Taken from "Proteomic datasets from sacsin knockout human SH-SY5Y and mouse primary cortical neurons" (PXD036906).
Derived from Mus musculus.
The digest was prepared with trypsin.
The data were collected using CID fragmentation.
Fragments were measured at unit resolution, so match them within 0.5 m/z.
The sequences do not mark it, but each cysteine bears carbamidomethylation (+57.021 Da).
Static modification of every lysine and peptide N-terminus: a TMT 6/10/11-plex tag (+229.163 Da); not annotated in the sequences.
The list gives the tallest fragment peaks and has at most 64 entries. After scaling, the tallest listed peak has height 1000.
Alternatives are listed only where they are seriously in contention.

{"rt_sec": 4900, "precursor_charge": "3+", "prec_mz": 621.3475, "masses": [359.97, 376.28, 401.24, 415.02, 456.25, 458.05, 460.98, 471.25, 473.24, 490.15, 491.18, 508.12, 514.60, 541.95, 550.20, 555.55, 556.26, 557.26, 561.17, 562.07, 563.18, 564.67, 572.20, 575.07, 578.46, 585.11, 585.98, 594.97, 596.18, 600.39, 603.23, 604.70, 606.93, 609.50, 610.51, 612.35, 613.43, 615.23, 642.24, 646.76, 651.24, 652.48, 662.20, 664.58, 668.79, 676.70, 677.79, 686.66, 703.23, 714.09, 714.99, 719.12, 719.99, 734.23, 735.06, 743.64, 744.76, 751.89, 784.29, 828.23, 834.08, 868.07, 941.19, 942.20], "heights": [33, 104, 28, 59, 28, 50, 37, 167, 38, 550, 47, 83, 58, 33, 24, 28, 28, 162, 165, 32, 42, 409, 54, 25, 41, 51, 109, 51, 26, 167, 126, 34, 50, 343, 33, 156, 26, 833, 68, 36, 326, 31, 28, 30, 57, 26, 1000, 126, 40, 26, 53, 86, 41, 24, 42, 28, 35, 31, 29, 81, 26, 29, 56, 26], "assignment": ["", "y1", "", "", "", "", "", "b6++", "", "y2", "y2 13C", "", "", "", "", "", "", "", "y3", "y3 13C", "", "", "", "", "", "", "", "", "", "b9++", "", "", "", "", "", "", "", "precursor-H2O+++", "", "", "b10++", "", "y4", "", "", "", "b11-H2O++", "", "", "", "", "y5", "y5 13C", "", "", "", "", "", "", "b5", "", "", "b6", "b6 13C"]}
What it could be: {"NEELLLSN[+0.9840]GTANK": "fairly high"}
Calculated monoisotopic mass: 1861.0199 Da
Precursor error: +0.4 ppm
Intensity explained: 55%
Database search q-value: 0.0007
Species: Mus musculus